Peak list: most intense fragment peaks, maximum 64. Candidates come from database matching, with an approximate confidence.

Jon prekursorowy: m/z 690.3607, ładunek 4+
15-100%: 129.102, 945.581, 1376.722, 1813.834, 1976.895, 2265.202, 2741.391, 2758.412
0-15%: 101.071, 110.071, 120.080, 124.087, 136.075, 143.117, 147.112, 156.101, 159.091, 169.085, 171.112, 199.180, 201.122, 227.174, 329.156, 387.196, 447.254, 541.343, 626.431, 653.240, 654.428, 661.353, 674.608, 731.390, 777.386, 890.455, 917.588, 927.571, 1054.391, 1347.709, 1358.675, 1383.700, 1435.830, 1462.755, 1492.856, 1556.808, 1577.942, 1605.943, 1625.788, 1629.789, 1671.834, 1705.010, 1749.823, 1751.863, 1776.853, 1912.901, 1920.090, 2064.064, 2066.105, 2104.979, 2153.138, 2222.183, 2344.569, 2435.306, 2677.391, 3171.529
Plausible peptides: {"RGILTLKYPIEHGIITNWDDM(+15.99)EK": "high"}
Modified residues: oxidation on M21
Monoisotopic mass: 2757.4160 Da
Neutral mass: 2757.414 Da
Order not fixed by the main ion series: R1-T5, P9-I15, T16-N17, D19-E22
Assignments:
- 2758.412: precursor+
- 1813.834: y15+
- 129.102: y1-H2O+
- 945.581: b8+
- 1976.895: y16+
- 654.428: b6+
- 136.075: Imm-Y
- 927.571: b8-H2O+
- 159.091: Imm-W
- 1920.090: b17+
- 147.112: y1+
- 541.343: b5+
- 1912.901: y16-CH4SO+
- 1705.010: b15+
- 917.588: a8+
- 2104.979: y17+
- 110.071: Imm-H
- 626.431: a6+
- 653.240: y5+

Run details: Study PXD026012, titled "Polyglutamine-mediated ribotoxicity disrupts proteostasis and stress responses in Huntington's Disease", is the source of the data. The study covers Homo sapiens and Mus musculus. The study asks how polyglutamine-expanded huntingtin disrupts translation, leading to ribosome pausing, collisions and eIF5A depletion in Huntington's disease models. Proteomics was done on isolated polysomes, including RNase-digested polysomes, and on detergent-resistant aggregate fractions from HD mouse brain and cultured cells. Sample details: method: HCD, Orbitrap MS/MS peak list (MaxQuant). The proteins had been digested by trypsin. Peaks come from MaxQuant's processed lists, in which most multiply charged fragments are given as 1+.